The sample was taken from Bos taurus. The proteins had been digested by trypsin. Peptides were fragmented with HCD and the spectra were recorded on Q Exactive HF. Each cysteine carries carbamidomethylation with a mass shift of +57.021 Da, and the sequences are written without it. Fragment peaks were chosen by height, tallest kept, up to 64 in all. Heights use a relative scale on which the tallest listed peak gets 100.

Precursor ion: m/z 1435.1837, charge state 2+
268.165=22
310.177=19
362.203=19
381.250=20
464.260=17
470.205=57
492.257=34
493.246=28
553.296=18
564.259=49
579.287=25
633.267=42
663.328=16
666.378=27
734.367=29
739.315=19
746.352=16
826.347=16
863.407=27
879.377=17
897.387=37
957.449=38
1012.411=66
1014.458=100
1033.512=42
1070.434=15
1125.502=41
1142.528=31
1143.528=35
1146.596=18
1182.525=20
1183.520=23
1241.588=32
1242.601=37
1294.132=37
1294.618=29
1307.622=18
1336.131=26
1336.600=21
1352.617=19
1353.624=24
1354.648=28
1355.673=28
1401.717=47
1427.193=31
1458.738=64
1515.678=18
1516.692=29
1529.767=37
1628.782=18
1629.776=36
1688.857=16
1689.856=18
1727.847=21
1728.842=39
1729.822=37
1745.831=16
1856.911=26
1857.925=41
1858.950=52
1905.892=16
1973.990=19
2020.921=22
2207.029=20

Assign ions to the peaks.
310.177: y2 +YK, 470.205: y3 +C, 633.267: y4 +Y, 746.352: y5 +L, 957.449: y7 +PN, 1014.458: y8 +G, 1142.528: y9 +Q, 1241.588: y10 +V, 1857.925: y16, 492.257: b5, 579.287: b6 +S, 739.315: b7 +C, 826.347: b8 +S, 897.387: b9 +A, 1012.411: b10 +N[Deamidated], 1182.525: b12 +GL, 1352.617: b14 +GL, 1515.678: b15 +Y, 1628.782: b16 +L, 1727.847: b17 +V, 1125.502: y9-17, 879.377: b9-18, 1353.624: b25-17^2, 464.260: a5, 268.165: int LGP, 1143.528: y9 13C, 1183.520: b12 13C, 1242.601: y10 13C, 1516.692: b15 13C, 1728.842: b17 13C

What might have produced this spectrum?
SLGPHSCSAN[Deamidated]GLGLYLVQGPNLYCYK, 99%